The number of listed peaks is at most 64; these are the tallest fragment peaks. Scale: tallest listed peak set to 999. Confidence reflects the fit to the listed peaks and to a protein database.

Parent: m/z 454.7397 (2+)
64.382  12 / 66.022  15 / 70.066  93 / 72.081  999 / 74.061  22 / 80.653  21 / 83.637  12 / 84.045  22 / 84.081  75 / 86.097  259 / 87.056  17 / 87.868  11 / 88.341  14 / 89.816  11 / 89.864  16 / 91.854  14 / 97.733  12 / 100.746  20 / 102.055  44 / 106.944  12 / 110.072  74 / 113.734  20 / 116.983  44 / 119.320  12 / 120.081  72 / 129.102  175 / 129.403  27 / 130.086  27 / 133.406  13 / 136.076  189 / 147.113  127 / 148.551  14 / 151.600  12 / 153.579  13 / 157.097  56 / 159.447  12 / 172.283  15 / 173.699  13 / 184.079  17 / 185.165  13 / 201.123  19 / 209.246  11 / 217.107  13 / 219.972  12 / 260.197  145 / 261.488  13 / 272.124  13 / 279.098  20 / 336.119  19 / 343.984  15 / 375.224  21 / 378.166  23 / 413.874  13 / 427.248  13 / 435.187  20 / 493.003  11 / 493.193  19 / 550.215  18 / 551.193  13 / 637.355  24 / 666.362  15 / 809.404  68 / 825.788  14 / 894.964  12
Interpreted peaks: 147.113 y1 +K | 260.197 y2 +I | 375.224 y3 +D | 637.355 y5 +YV | 809.404 y7 +GD | 157.097 b2 +VG | 272.124 b3 +D | 435.187 b4 +Y | 130.086 y1-NH3 | 129.102 a2 | 279.098 int. DY | 336.119 int. GDY | 378.166 int. DYV | 493.193 int. DYVD | 72.081 V immonium | 84.081 K-NH3 immonium | 86.097 L/I immonium | 136.076 Y immonium
Likeliest peptide: VGDYVDIK 0.99
Molecular formula: C41H65N9O14
Calculated mass: 907.4651 Da
Cleavages seen: 7 of 7
Observed mass: 907.465 Da
Residues the ladder does not order: none

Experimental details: Enzymatic digestion was performed using trypsin. Instrument for these spectra: Q Exactive.